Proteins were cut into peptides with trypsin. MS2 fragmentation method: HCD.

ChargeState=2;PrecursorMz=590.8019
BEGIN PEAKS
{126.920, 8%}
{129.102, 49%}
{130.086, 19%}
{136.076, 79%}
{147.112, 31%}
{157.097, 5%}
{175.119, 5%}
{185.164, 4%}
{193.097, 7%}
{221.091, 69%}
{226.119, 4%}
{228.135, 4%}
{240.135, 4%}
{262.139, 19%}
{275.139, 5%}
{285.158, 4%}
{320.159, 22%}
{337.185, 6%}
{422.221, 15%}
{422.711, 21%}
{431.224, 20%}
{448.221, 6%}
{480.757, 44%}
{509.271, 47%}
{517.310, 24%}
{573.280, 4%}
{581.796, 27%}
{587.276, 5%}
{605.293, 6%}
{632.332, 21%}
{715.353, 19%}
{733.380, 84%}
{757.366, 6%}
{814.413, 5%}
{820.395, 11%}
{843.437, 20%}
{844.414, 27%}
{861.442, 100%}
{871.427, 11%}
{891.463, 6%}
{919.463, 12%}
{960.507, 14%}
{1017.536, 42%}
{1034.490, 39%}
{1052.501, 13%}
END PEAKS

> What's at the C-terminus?
The residue is lysine (K).

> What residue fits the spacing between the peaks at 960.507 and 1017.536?
With a residue mass of 57.021, glycine (G) matches the gap of 57.029.

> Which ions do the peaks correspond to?
y1 +K 147.112
y2 +D 262.139
y4 +RV 517.310
y5 +D 632.332
y6 +T 733.380
y7 +Q 861.442
y7²⁺ 431.224
y8 +V 960.507
y8²⁺ 480.757
y9 +G 1017.536
y9²⁺ 509.271
b2 +YG 221.091
b3 +V 320.159
b4 +Q 448.221
b7 +TDR 820.395
b8 +V 919.463
b9 +D 1034.490
y1-H2O 129.102
y1-NH3 130.086
y7-H2O 843.437
y7-NH3 844.414
y7-H2O²⁺ 422.221
y7-NH3²⁺ 422.711
a2 193.097
a8 891.463
precursor-H2O²⁺ 581.796
int. GV 157.097
int. VQ 228.135
Y immonium 136.076

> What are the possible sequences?
- YGVQTDRVDK, 99%

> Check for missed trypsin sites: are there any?
missed=1; after R7.

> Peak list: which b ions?
b2, b3, b4, b7, b8 and b9.

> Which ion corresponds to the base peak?
The peak at m/z 861.442 is assigned to y7, which represents the last 7 residues (QTDRVDK), charge 1+.